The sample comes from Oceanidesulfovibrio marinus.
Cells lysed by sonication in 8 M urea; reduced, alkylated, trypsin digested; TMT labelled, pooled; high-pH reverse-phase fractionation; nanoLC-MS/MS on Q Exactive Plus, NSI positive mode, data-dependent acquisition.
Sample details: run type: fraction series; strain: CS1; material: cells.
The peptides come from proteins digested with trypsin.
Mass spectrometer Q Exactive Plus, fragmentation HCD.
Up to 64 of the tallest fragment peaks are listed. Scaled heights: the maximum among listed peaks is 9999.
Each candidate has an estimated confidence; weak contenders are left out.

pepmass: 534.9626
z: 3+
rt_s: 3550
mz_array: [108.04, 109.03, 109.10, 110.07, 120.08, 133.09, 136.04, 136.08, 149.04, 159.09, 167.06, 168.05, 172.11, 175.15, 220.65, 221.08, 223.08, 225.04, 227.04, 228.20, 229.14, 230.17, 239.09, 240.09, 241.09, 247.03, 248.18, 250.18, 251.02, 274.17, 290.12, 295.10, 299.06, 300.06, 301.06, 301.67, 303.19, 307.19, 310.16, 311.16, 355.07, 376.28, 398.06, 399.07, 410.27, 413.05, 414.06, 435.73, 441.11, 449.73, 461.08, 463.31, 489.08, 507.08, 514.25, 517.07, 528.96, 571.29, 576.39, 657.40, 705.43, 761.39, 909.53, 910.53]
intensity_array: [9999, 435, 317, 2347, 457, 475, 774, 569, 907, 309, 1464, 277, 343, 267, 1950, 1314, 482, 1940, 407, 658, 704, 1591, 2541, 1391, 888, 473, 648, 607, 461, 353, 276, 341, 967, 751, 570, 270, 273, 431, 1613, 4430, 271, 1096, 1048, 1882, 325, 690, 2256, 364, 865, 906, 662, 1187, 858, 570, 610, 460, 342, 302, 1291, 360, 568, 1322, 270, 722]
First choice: [+229.1629]-MWVDHELSK[+229.1629], probability 98%
Precursor error: +1.1 ppm | Cleavages seen: 5 of 8 | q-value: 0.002 | From protein: Alkyl hydroperoxide reductase C (DQK91_16965, A0A6P1ZCI2) | Residues: 119-127 | Taxon: Oceanidesulfovibrio marinus
Explained peaks: 110.07 is immonium H | 159.09 is immonium W | 230.17 is cleaved tag | 376.28 is y1 | 449.73 is b5^2 | 463.31 is y2 | 514.25 is b6^2 | 528.96 is p-18^3 | 576.39 is y3 | 705.43 is y4 | 761.39 is b4